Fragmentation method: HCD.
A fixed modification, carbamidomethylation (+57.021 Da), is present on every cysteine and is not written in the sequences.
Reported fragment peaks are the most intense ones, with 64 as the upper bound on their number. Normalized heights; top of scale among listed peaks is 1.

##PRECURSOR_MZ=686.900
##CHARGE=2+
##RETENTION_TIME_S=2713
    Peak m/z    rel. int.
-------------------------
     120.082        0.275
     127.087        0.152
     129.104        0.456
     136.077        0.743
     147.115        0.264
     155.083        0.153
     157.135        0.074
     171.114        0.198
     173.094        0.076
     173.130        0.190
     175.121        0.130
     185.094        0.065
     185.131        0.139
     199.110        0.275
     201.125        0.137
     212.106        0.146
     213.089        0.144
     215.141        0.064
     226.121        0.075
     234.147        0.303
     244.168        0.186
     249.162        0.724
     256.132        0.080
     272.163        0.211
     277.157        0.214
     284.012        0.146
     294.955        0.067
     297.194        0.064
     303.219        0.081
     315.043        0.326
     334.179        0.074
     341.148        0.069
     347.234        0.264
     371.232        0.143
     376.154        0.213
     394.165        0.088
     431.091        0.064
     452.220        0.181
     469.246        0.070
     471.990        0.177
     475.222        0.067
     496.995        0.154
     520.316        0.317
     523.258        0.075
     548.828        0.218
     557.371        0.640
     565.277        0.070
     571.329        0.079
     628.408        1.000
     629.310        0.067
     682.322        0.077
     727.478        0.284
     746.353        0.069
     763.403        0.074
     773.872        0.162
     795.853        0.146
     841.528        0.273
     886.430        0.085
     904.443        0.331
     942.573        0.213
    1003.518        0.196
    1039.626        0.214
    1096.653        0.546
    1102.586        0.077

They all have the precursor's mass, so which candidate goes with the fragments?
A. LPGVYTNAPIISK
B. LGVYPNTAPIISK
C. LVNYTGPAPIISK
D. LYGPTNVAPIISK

(D)

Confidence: 99%
Ion assignments:
m/z 127.087: int(GP-CO)
m/z 129.104: y1-H2O
m/z 136.077: imm. Y
m/z 147.115: y1
m/z 155.083: int(GP)
m/z 171.114: int(VA)
m/z 173.130: int(IS-CO)
m/z 199.110: int(PT)
m/z 201.125: int(IS)
m/z 234.147: y2
m/z 249.162: a2
m/z 256.132: int(GPT)
m/z 277.157: b2
m/z 334.179: b3
m/z 347.234: y3
m/z 520.316: y10(2+)
m/z 548.828: y11(2+)
m/z 557.371: y5
m/z 628.408: y6
m/z 727.478: y7
m/z 841.528: y8
m/z 942.573: y9
m/z 1039.626: y10
m/z 1096.653: y11